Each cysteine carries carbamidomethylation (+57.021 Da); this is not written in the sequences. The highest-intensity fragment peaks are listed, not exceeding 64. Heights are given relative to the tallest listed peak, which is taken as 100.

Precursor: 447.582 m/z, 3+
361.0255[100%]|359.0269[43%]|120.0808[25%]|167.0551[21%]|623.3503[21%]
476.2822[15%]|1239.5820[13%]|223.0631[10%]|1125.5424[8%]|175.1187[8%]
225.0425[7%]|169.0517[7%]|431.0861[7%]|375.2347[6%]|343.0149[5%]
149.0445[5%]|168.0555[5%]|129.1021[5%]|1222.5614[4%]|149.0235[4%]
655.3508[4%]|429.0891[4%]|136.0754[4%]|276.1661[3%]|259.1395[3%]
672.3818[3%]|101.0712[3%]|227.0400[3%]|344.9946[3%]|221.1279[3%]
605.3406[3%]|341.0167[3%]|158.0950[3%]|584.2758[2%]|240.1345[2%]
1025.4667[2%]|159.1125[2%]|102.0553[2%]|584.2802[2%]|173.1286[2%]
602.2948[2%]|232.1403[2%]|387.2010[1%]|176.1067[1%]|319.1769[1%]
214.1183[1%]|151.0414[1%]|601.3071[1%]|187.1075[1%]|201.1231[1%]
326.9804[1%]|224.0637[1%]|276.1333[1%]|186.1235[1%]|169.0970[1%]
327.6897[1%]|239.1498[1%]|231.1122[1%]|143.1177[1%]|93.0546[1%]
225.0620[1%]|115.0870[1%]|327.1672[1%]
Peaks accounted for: b2-H2O++ at 120.0808, y5 at 623.3503, y4 at 476.2822, y1 at 175.1187, y3 at 375.2347, y2 at 276.1661, y2-NH3 at 259.1395, a1 at 101.0712, y5-H2O at 605.3406, y1-NH3 at 158.0950, b2-NH3 at 240.1345, b5-NH3 at 602.2948, b3-NH3 at 387.2010, b5-H2O at 601.3071, b2-H2O at 239.1498
First choice: QKFQSVFTVTR
Conf.: 99%
Could also be: -
Mods: none; Elemental formula: C61H97N17O17; Theoretical neutral mass: 1339.7248 Da; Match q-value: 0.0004; Source protein: Complement C1q subcomponent subunit C (C1QC, P02747); Location: 116-126; Protein's organism: Homo sapiens; Neutral mass: 1339.724 Da

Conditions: This one is from Homo sapiens. Conditions of this sample: material: cerebrospinal fluid. Peptides were produced with trypsin as the protease. Spectrometer: Q Exactive. Charge deconvolution was applied to those fragments whose charge was readable.